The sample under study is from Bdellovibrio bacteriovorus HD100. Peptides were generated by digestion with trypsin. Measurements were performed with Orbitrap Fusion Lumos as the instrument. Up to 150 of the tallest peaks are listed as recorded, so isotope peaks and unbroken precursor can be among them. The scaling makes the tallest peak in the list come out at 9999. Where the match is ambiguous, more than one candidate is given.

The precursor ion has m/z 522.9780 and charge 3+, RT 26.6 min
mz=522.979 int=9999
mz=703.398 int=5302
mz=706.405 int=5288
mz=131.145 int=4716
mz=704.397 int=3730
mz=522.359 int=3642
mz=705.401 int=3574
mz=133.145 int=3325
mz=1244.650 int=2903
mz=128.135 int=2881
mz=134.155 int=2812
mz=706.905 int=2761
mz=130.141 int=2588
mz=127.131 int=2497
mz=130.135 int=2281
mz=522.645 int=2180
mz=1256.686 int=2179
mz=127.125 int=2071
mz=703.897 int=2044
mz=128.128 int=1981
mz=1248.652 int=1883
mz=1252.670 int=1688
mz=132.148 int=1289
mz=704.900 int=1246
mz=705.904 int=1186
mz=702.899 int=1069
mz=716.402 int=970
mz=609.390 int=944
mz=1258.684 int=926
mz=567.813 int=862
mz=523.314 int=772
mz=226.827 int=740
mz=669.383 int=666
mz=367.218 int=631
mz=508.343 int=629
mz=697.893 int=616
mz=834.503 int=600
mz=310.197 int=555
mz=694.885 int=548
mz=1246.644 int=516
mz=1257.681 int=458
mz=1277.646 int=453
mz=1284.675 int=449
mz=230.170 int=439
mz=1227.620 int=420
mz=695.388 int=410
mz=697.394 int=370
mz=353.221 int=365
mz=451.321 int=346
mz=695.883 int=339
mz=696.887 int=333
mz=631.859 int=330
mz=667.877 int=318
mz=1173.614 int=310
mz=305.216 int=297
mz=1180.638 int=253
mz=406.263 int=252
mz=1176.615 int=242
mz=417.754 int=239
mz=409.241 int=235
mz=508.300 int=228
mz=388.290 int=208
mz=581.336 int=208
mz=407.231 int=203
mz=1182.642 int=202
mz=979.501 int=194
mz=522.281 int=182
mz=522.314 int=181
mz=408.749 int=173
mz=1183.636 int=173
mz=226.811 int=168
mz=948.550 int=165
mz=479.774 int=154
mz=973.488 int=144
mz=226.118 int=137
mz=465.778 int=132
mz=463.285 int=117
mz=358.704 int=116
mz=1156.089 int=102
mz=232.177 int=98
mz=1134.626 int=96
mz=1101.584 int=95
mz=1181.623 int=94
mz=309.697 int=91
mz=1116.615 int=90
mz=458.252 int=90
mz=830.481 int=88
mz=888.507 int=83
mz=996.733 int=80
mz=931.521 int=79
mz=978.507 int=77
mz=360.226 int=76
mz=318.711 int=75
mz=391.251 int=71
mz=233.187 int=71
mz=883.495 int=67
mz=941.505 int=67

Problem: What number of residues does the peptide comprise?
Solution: A total of 9 residues.

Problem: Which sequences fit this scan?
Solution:
  [TMTpro]-TGRNPQTGK[TMTpro] - 99%

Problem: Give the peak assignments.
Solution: tag reporter 127.125, tag reporter 127.131, tag reporter 128.128, tag reporter 128.135, tag reporter 130.135, tag reporter 130.141, tag reporter 131.145, tag reporter 132.148, tag reporter 133.145, tag reporter 134.155, cleaved tag 305.216, b3++ 310.197, b4-NH3++ 358.704, y4-H2O++ 360.226, b4++ 367.218, b1 406.263, b5-NH3++ 407.231, y5-H2O++ 408.749, y5-NH3++ 409.241, y5++ 417.754, y1 451.321, b2 463.285, b6++ 479.774, y2 508.343, parent+++ 522.979, parent+++ isotope 523.314, y8++ 581.336, y3 609.390, b4-NH3 716.402, b5 830.481, y5 834.503, y6-NH3 931.521, y6 948.550, b8 1116.615

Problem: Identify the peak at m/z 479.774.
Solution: The identity of the m/z 479.774 peak is b6++: the first 6 residues (TGRNPQ), charge 2+.